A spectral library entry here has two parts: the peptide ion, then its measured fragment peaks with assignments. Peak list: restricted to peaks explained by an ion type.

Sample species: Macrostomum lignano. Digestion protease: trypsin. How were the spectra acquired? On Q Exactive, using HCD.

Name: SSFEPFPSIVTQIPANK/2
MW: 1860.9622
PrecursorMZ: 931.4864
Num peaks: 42
102.055 4 E immonium
120.081 100 F immonium
129.102 9 y1-H2O
147.113 4 y1
167.081 5 internal PS-H2O
169.097 4 internal PA
175.071 5 b2
185.092 9 internal PS
207.113 6 internal SF-CO
212.103 5 internal TQ-H2O
217.133 37 internal PF-CO
230.113 6 internal TQ
235.107 5 internal SF
245.128 17 internal PF
249.123 9 internal FE-CO
261.155 14 y2
277.118 28 internal FE
280.165 8 internal PSI-H2O
283.139 7 internal PAN
298.176 10 internal PSI
304.129 46 b3-H2O
322.139 13 b3
332.160 3 internal FPS
332.192 5 y3
374.171 7 internal FEP
397.244 12 internal PSIV
411.234 4 y4-H2O
412.219 5 y4-NH3
423.186 5 a4
429.245 91 y4
433.171 4 b4-H2O
442.267 4 internal IVTQ
451.181 10 b4
542.329 9 y5
584.340 13 y11^2+
626.349 11 internal PSIVTQ
641.364 8 internal PFPSIV
670.387 4 y6
771.434 15 y7
1070.619 5 y10
1167.672 33 y11
1411.792 14 y13
Certainty: very strong